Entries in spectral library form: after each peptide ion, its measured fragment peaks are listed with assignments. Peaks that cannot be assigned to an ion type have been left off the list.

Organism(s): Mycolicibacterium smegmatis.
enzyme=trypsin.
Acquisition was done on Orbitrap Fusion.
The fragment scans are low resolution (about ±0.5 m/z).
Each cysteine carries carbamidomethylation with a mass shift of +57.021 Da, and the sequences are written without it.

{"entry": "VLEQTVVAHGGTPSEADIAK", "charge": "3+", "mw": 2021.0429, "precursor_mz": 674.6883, "mz_array": [129.1, 147.1, 185.2, 213.2, 218.2, 286.1, 517.3, 830.4, 931.5, 988.6, 989.5, 1045.6, 1046.6, 1182.5, 1253.7], "intensity_array": [36, 24, 21, 7, 3, 12, 2, 4, 2, 13, 5, 100, 40, 3, 2], "ion": ["y1-H2O+", "y1+", "a2+", "b2+", "y2+", "b5++", "y5+", "y8+", "y9+", "y10+", "y10+ isotope", "y11+", "y11+ isotope", "y12+", "y13+"]}
How sure: very strong

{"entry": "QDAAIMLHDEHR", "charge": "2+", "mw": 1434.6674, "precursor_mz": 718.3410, "mz_array": [157.1, 175.2, 216.2, 226.1, 244.1, 295.3, 297.2, 298.2, 312.2, 315.1, 368.1, 369.1, 386.2, 387.2, 441.2, 469.4, 481.3, 482.3, 499.4, 526.0, 556.3, 561.3, 612.2, 693.3, 694.3, 709.6, 806.4, 807.4, 863.4, 919.4, 937.5, 938.5, 978.4, 1050.6, 1051.5, 1107.5, 1121.6, 1122.6, 1192.7, 1193.8, 1307.7], "intensity_array": [3, 38, 4, 14, 26, 10, 12, 37, 50, 32, 33, 43, 40, 7, 39, 13, 13, 23, 7, 18, 27, 6, 10, 53, 17, 63, 54, 17, 3, 4, 100, 26, 4, 42, 11, 3, 22, 12, 14, 4, 9], "ion": ["y1-H2O+", "y1+", "a2+", "b2-H2O+", "b2+", "y2-NH3+", "b3-H2O+", "b3-NH3+", "y2+", "b3+", "b4-H2O+", "b4-NH3+", "b4+", "b4+ isotope", "y3+", "y7++", "b5-H2O+", "b5-NH3+", "b5+", "y8++", "y4+", "y9++", "b6-H2O+", "y5+", "y5+ isotope", "precursor-H2O++", "y6+", "y6+ isotope", "b8-NH3+", "y7-H2O+", "y7+", "y7+ isotope", "b9-NH3+", "y8+", "y8+ isotope", "b10-NH3+", "y9+", "y9+ isotope", "y10+", "y10+ isotope", "y11+"]}
How sure: very strong

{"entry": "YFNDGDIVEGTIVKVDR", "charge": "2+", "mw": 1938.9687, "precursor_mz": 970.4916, "mz_array": [175.2, 283.2, 290.2, 311.2, 389.3, 425.2, 517.3, 540.3, 616.4, 695.3, 700.9, 729.4, 815.6, 825.5, 830.6, 887.6, 888.6, 1016.6, 1017.5, 1115.7, 1116.6, 1228.7, 1229.6, 1400.8], "intensity_array": [95, 69, 30, 38, 38, 22, 42, 19, 23, 21, 22, 21, 19, 17, 24, 69, 27, 88, 28, 100, 28, 32, 24, 18], "ion": ["y1+", "a2+", "y2+", "b2+", "y3+", "b3+", "y4+", "b4+", "y5+", "b6-NH3+", "y13++", "y6+", "y15++", "b7+", "y7+", "y8+", "y8+ isotope", "y9+", "y9+ isotope", "y10+", "y10+ isotope", "y11+", "y11+ isotope", "y13+"]}
How sure: very strong